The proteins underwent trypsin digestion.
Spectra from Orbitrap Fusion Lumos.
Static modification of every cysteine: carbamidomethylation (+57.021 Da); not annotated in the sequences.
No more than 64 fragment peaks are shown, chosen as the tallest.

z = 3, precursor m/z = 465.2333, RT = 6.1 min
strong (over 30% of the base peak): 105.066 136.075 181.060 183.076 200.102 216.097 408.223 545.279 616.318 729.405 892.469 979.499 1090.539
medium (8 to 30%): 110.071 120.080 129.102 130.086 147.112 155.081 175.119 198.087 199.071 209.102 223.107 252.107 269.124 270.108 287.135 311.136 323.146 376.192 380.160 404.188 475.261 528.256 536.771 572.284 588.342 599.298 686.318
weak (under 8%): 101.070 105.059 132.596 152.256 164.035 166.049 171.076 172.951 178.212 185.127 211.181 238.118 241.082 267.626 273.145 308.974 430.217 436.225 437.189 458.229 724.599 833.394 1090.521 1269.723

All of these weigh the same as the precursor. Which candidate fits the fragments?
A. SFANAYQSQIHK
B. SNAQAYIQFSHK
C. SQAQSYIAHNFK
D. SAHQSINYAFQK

Answer: C, SQAQSYIAHNFK.

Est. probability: 99%
Annotated peaks: 101.07 -> immonium Q, 110.07 -> immonium H, 120.08 -> immonium F, 129.10 -> y1-H2O, 130.09 -> y1-NH3, 136.08 -> immonium Y, 147.11 -> y1, 185.13 -> int(IA), 198.09 -> b2-H2O, 199.07 -> b2-NH3, 200.10 -> int(QA), 209.10 -> int(AH), 216.10 -> b2, 252.11 -> int(HN), 269.12 -> b3-H2O, 270.11 -> b3-NH3, 273.15 -> y4(2+), 287.14 -> b3, 323.15 -> int(AHN), 408.22 -> y3, 436.23 -> y11(3+), 528.26 -> y4-NH3, 545.28 -> y4, 599.30 -> y5-NH3, 616.32 -> y5, 729.41 -> y6, 892.47 -> y7, 979.50 -> y8, 1090.54 -> y9-NH3